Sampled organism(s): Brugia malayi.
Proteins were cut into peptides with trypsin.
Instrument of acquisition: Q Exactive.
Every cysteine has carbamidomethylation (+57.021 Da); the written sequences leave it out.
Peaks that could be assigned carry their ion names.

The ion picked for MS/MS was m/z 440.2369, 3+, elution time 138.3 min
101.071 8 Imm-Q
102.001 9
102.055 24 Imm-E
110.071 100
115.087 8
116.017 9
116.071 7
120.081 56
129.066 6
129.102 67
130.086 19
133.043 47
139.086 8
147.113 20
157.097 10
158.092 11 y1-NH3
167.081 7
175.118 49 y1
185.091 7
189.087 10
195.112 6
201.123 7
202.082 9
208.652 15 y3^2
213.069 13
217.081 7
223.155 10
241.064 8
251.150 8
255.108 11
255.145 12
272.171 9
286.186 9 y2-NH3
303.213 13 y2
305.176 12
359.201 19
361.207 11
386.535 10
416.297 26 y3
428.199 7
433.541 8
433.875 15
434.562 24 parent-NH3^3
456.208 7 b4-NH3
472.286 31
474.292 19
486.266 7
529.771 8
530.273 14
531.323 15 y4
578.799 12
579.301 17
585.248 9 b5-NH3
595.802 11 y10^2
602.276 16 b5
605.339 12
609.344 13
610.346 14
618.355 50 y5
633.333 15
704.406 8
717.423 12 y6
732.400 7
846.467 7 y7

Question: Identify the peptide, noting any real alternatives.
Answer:
1) KSEQEVSDLKR - 0.99

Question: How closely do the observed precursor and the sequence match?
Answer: Calculated m/z: 440.2369; error: 0.0 ppm.